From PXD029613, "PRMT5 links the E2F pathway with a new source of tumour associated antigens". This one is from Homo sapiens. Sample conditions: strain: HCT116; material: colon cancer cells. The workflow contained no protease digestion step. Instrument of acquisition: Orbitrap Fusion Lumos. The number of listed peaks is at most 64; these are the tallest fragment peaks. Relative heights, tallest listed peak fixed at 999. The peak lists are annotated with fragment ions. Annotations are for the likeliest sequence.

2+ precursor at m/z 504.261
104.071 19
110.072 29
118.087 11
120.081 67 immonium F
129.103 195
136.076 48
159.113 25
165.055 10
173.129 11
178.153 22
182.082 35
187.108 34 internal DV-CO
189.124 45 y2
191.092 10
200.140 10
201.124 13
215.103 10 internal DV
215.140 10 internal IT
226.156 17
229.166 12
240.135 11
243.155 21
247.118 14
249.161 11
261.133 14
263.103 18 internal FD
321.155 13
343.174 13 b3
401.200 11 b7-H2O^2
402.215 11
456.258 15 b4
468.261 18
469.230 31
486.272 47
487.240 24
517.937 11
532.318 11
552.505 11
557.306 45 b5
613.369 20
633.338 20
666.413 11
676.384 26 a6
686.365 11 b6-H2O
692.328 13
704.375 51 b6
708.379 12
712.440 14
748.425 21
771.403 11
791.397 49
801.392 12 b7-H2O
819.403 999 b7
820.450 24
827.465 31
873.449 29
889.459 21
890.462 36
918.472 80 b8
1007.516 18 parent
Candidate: GERITFDVA
Est. probability: 99%
PTMs: none; Matched intensity: 59%; Bonds covered: 6 of 8; Residues the ladder does not order: G1-R3